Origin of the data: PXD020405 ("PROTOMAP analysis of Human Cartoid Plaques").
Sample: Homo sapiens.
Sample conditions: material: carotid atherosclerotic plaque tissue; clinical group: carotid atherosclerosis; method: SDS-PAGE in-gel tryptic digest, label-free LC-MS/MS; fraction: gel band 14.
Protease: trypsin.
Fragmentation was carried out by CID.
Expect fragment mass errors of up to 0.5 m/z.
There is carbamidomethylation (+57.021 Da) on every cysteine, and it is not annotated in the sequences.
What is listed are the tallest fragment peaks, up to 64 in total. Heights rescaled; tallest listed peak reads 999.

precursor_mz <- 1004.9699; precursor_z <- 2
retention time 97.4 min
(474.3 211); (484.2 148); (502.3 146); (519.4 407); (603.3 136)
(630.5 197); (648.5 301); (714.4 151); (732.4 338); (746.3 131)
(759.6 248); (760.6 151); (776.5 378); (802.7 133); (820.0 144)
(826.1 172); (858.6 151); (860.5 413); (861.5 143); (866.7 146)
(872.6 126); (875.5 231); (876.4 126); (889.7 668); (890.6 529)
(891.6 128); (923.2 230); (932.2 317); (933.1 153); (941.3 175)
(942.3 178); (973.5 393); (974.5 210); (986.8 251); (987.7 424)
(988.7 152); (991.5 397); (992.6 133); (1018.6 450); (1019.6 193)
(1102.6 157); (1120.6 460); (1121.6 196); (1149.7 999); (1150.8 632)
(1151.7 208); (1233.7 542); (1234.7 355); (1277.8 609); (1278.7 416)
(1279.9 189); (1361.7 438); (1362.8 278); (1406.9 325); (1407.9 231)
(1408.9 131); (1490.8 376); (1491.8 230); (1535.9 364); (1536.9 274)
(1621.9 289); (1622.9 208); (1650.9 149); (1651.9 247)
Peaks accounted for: 519.4 is y4, 648.5 is y5, 776.5 is y6, 889.7 is y7, 1018.6 is y8, 1149.7 is y9, 1277.8 is y10, 1406.9 is y11, 1535.9 is y12, 1650.9 is y13, 826.1 is y13^2+, 474.3 is b4, 603.3 is b5, 732.4 is b6, 860.5 is b7, 991.5 is b8, 1120.6 is b9, 1233.7 is b10, 1361.7 is b11, 1490.8 is b12, 1621.9 is b13, 875.5 is b14^2+, 932.2 is b15^2+, 502.3 is y4-NH3, 872.6 is y7-NH3, 714.4 is b6-H2O, 973.5 is b8-H2O, 1102.6 is b9-H2O, 630.5 is y5-H2O or y10-H2O^2+, 759.6 is y6-NH3 or y12-H2O^2+, 861.5 is b7 iso1, 992.6 is b8 iso1, 1019.6 is y8 iso1, 1121.6 is b9 iso1, 1150.8 is y9 iso1, 1234.7 is b10 iso1, 1278.7 is y10 iso1, 1362.8 is b11 iso1, 1407.9 is y11 iso1, 1491.8 is b12 iso1, 1536.9 is y12 iso1, 1622.9 is b13 iso1
Proposed peptide: [+27.9949]-AMKDEEKMELQEMQLK
Certainty: 45%
Other contenders: [+27.9949]-AMKDEEKMEIQEMQLK - 45%
These differ only by I and L, which have the same mass.
Observed mass: 2007.925 Da